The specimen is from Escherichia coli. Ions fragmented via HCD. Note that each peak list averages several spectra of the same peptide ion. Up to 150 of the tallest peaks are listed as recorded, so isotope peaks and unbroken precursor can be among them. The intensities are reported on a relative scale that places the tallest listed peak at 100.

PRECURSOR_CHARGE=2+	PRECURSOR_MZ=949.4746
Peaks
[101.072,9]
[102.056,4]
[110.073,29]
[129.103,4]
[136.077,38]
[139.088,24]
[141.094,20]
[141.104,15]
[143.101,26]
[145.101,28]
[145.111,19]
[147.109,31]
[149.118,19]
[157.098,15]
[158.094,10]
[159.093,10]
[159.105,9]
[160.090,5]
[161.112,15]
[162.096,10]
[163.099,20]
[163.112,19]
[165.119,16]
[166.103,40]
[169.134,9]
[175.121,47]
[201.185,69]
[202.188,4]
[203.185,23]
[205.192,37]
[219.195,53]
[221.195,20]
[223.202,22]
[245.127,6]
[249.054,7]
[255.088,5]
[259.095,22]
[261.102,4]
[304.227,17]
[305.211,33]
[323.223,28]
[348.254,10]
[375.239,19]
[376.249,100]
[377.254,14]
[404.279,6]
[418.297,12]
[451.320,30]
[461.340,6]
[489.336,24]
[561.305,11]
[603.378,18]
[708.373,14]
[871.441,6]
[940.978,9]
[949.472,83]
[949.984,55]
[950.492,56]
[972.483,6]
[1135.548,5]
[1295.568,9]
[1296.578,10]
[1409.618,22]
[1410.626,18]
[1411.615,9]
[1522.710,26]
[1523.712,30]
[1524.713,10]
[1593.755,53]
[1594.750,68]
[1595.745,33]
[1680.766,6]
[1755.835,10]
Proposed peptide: (itraq8)-ALNC(cam)YTYFGELSR, probability 99%
Mods: an iTRAQ 8-plex tag on the N-terminus and carbamidomethylation on C4
Molecular formula: C78[13C]7H128N21[15N]O25S
Calculated monoisotopic mass: 1896.9347 Da
Matched intensity: 44%
Backbone bonds with an ion: 10 of 12
Assignments: 102.056 = imm. E, 136.077 = imm. Y, 158.094 = y1-NH3, 175.121 = y1, 245.127 = y2-NH3, 305.211 = tag ion, 348.254 = a1, 375.239 = y3, 376.249 = b1, 377.254 = b1 iso1, 461.340 = a2, 489.336 = b2, 561.305 = y5, 603.378 = b3, 708.373 = y6, 871.441 = y7, 940.978 = precursor-NH3++, 949.472 = precursor++, 949.984 = precursor++ iso1, 950.492 = precursor++ iso2, 972.483 = y8, 1135.548 = y9, 1295.568 = y10, 1296.578 = y10 iso1, 1409.618 = y11, 1410.626 = y11 iso1, 1411.615 = y11 iso2, 1522.710 = y12, 1523.712 = b10, 1524.713 = b10 iso1